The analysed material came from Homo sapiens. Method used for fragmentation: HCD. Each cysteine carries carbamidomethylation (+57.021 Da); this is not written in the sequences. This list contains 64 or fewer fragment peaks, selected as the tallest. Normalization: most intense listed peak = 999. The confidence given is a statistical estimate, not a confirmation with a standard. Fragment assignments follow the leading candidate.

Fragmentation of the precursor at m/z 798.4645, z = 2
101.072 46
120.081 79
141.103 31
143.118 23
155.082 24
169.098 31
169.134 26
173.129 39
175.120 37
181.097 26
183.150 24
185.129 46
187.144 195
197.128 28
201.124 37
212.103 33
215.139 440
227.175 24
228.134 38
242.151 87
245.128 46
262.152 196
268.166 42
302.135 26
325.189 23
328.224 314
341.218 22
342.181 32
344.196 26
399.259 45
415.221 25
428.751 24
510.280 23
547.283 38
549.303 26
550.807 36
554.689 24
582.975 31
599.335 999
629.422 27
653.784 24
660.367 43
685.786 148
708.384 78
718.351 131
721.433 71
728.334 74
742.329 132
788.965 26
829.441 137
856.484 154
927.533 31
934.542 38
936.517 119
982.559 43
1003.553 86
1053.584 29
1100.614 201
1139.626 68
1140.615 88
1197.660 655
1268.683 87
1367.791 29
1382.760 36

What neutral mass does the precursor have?
Mass (neutral) 1594.914 Da, computed as (m/z − 1.00728) × 2.

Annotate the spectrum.
175.120 y1 +R
262.152 y2 +S
547.283 y5 +GLD
660.367 y6 +L
856.484 y8 +PV
428.751 y8++
1003.553 y9 +F
1100.614 y10 +P
550.807 y10++
1197.660 y11 +P
599.335 y11++
1268.683 y12 +A
215.139 b2 +TL
328.224 b3 +L
399.259 b4 +A
245.128 y2-NH3
197.128 b2-H2O
187.144 a2
141.103 AP-CO internal
169.098 AP internal
185.129 LA internal
227.175 LL internal
342.181 PPF internal
344.196 FPV internal
120.081 imm(F)

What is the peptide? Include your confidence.
TLLAPPFPVLGLDSR
Probability correct: 99%

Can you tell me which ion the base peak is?
The ion y11++ gives the peak at m/z 599.335; it corresponds to the last 11 residues (PPFPVLGLDSR), charge 2+.

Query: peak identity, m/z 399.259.
The peak at m/z 399.259 is b4: the first 4 residues (TLLA), charge 1+.